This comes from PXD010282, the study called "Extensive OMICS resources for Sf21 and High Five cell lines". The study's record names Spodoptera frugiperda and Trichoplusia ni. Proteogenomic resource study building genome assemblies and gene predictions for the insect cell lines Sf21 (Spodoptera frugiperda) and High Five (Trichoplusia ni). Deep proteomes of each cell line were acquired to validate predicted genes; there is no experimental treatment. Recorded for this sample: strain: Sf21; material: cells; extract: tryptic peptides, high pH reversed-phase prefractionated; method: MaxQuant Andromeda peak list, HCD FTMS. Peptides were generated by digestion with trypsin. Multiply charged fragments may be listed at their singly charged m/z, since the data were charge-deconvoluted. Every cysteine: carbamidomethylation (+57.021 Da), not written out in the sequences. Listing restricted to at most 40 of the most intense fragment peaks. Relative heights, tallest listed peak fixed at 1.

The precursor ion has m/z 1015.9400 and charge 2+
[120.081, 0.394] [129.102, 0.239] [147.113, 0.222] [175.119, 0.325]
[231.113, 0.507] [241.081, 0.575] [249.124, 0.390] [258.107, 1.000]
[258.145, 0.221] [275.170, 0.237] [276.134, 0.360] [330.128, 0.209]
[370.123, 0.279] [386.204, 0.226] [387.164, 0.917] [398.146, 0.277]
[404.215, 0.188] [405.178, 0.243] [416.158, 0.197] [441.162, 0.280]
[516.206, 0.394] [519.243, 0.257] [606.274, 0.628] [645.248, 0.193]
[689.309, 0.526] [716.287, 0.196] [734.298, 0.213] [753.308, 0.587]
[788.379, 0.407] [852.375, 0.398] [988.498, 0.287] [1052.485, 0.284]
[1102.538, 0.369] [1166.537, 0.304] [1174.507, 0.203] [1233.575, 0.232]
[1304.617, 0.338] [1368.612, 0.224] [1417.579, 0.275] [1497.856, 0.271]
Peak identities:
y1 +K 147.113
y2 +Q 275.170
y3 +E 404.215
y4 +D 519.243
y5 +S 606.274
y6 +M[+15.9949] 753.308
y7 +V 852.375
y9 +SL 1052.485
y10 +N 1166.537
y12 +AM 1368.612
b3 +EFQ 405.178
b6 +EEA 734.298
y1-18 129.102
y2-17 258.145
y3-18 386.204
y6-64 689.309
y7-64 788.379
y9-64 988.498
y10-64 1102.538
y11-64 1233.575
y12-64 1304.617
b3-18 387.164
b4-18 516.206
b5-18 645.248
b6-18 716.287
a2 249.124
internal QE 258.107
internal FQ 276.134
internal EEA 330.128
imm(F) 120.081
Top candidate: EFQEEAMNSLVM[+15.9949]SDEQK
Confidence in the match: near certain
Chemical formula: C83H131N21O34S2
Monoisotopic mass: 2029.8609 Da
Error: +2.3 ppm
Explained intensity: 77%
Bond coverage: 12 of 16
Residues the ladder does not order: E1-Q3, S9-L10